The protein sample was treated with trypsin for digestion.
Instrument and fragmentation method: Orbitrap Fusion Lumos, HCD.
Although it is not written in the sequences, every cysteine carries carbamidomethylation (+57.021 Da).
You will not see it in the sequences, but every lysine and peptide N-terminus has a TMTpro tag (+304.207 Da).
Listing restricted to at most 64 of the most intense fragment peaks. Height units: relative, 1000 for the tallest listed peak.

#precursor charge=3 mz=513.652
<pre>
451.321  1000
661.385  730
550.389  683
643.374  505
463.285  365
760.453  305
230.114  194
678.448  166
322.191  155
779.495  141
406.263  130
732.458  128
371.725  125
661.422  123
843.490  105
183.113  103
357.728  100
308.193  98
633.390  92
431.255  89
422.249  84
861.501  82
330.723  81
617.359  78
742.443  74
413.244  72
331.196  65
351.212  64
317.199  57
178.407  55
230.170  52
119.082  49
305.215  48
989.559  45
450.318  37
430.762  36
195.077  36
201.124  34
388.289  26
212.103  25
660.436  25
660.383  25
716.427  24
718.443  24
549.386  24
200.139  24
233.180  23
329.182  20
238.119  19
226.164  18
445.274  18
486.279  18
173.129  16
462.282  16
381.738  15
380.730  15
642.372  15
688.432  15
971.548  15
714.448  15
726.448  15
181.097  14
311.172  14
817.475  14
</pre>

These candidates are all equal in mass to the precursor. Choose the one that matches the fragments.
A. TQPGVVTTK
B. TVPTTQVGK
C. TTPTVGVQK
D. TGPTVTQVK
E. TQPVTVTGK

TGPTVTQVK, choice D.

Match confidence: confident, 99%
Peaks accounted for: 451.321 is y1; 226.164 is y1++; 550.389 is y2; 678.448 is y3; 779.495 is y4; 406.263 is b1; 463.285 is b2; 661.385 is b4; 760.453 is b5; 861.501 is b6; 989.559 is b7; 660.436 is y3-H2O; 661.422 is y3-NH3; 381.738 is y4-NH3++; 445.274 is b2-H2O; 643.374 is b4-H2O; 742.443 is b5-H2O; 843.490 is b6-H2O; 971.548 is b7-H2O; 633.390 is a4; 732.458 is a5; 173.129 is int TV-CO; 183.113 is int TV-H2O; 201.124 is int TV; 212.103 is int TQ-H2O; 230.114 is int TQ; 311.172 is int VTQ-H2O; 329.182 is int VTQ; 305.215 is intact tag